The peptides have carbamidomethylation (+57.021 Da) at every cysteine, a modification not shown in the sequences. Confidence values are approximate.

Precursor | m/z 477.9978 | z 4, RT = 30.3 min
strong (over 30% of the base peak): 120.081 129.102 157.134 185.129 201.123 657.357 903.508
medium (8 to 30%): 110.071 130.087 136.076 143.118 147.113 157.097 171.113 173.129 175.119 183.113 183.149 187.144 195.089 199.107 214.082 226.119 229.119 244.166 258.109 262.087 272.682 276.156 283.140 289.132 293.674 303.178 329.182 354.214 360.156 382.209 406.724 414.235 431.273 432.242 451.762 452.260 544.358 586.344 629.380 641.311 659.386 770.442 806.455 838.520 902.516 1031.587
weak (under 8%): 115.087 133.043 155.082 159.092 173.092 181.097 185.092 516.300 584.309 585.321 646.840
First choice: MPSSTLTCKPFDLKQR
Posterior probability: 0.99
Modifications: only the fixed ones; Intensity explained: 26%; Neutral mass: 1907.962 Da; Order not fixed by the main ion series: M1-L6, T7-C8
Ions assigned:
  120.08 imm(F)
  133.04 imm(C(cam))
  175.12 y1+
  272.68 y4++
  303.18 y2+
  360.16 internal PFD
  431.27 y3+
  452.26 y7++
  516.30 y8++
  544.36 y4+
  646.84 y10++
  659.39 y5+
  806.46 y6+
  903.51 y7+
  1031.59 y8+

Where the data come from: The sample: run type: standard. The fragments were produced by HCD. No biological sample was used; the peptides were synthesised.